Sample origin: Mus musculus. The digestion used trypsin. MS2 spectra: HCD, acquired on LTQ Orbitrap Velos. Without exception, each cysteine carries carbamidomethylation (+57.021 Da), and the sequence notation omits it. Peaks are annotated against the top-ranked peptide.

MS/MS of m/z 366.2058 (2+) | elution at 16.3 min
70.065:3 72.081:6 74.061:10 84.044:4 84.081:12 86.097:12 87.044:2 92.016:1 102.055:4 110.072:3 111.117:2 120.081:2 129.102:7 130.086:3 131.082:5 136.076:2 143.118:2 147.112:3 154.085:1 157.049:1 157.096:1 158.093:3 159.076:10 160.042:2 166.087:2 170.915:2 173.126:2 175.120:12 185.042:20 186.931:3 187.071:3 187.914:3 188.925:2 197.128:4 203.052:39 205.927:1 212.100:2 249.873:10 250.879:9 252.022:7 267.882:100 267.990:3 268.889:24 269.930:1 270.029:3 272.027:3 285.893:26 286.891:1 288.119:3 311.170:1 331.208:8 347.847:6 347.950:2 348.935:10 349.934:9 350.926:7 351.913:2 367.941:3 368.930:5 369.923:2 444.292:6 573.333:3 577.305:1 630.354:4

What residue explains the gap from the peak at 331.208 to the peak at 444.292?
The gap is 113.084, which matches leucine or isoleucine (L/I), residue mass 113.084.

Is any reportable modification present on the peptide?
No.

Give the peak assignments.
72.081 imm(V); 74.061 a1; 84.044 imm(E-H2O); 86.097 imm(L/I); 102.055 imm(E); 131.082 a2; 158.093 y1-NH3; 159.076 b2; 175.120 y1; 288.119 b3; 331.208 y3; 444.292 y4; 573.333 y5; 630.354 y6

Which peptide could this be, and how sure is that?
TGEIGVR (almost certain, 98%)